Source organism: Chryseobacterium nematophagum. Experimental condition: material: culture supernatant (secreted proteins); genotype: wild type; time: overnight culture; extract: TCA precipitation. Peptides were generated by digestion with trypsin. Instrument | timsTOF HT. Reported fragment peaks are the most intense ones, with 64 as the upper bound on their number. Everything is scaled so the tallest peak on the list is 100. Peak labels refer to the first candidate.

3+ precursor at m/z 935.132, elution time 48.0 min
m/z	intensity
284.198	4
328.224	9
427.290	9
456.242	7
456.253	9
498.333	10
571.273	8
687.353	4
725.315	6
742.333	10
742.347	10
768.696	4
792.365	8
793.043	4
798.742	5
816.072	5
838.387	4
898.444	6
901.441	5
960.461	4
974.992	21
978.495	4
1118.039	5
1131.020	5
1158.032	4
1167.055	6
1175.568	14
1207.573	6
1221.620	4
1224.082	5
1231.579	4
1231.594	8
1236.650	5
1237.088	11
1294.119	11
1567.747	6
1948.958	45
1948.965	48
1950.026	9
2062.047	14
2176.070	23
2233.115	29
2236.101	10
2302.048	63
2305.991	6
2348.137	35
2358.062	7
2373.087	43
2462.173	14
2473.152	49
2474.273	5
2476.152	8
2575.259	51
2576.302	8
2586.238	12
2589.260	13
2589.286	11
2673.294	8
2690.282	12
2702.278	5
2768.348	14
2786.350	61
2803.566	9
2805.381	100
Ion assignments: 901.441 is y14++, 1948.958 is y15+, 974.992 is y15++, 2062.047 is y16+, 2176.070 is y17+, 2233.115 is y18+, 2348.137 is y19+, 2462.173 is y20+, 1231.594 is y20++, 2575.259 is y21+, 2690.282 is y22+, 456.242 is b4+, 571.273 is b5+, 742.333 is b7+, 2673.294 is y22-NH3+, 725.315 is b7-NH3+, 838.387 is b8-NH3+, 2476.152 is b21-H2O+
Rank 1: IDLNN[Deamidated]GNIFSDNIHFKPNYIYYK (confidence 90%)
Mods: deamidation on N5
Calculated monoisotopic mass: 2802.3653 Da
Share of listed intensity explained: 32%
Stretches of unproven order: S10-K23